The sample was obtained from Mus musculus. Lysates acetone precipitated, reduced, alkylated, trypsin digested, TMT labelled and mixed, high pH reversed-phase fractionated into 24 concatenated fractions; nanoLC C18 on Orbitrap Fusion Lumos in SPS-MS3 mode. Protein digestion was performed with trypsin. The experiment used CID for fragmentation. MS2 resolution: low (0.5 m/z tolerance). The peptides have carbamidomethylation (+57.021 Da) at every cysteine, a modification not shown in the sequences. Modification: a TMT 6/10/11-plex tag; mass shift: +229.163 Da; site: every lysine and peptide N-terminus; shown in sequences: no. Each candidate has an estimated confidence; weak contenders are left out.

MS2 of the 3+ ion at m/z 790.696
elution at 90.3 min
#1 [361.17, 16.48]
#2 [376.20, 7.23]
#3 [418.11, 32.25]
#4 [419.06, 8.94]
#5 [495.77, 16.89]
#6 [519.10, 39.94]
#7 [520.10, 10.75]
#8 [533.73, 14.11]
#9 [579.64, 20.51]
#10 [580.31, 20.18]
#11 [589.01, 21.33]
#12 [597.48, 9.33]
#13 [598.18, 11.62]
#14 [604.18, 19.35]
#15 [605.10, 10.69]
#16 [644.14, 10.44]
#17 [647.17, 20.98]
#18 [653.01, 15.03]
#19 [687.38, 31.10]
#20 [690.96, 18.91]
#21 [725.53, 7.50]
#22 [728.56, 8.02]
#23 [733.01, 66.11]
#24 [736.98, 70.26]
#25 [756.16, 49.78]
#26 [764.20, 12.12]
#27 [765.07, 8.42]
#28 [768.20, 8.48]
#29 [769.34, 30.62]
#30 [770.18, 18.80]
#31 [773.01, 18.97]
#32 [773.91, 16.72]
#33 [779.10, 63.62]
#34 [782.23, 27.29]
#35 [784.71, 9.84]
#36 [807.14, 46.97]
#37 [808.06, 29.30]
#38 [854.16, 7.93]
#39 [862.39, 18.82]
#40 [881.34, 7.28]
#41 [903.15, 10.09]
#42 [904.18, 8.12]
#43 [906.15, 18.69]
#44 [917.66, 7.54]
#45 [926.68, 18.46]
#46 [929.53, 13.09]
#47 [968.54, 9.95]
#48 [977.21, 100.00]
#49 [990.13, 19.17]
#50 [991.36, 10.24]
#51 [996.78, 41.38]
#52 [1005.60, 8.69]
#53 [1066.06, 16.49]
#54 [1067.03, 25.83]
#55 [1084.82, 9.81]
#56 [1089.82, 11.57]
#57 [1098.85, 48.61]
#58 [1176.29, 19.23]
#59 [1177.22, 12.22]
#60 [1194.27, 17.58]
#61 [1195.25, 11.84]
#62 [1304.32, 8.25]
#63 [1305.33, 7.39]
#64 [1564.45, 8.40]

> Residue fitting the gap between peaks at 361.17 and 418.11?
Spacing 56.94 -> glycine (G), residue mass 57.02.

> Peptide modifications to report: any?
No, none to report.

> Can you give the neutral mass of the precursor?
In daltons, 2369.066, from (m/z − 1.00728) × 3.

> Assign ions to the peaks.
361.17 y2 +WR
418.11 y3 +G
519.10 y4 +T
647.17 y5 +Q
807.14 y6 +C
906.15 y7 +V
533.73 y8²⁺ +C
1194.27 y9 +Q
598.18 y9²⁺
690.96 y10²⁺ +W
604.18 b3 +CTL
495.77 b7²⁺
653.01 b9²⁺ +WQ
733.01 b10²⁺ +C
862.39 b12²⁺ +VC
977.21 b14²⁺ +QT
1005.60 b15²⁺ +G
1098.85 b16²⁺ +W
1564.45 y12-NH3
579.64 b8-H2O²⁺
782.23 b11²⁺ or y12-H2O²⁺
1176.29 b8 or y9-H2O
784.71 parent-H2O³⁺
419.06 y3 13C
520.10 y4 13C
808.06 y6 13C
1195.25 y9 13C

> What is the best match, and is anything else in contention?
1. CTLGQNSWQCVCQTGWR (confident, 99%)

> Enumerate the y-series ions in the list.
y2, y3, y4, y5, y6, y7, y8, y9 and y10.

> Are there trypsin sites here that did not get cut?
No, none.

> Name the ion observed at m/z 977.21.
Ion: b14²⁺. m/z: 977.21. Corresponds to the first 14 residues (CTLGQNSWQCVCQT), charge 2+.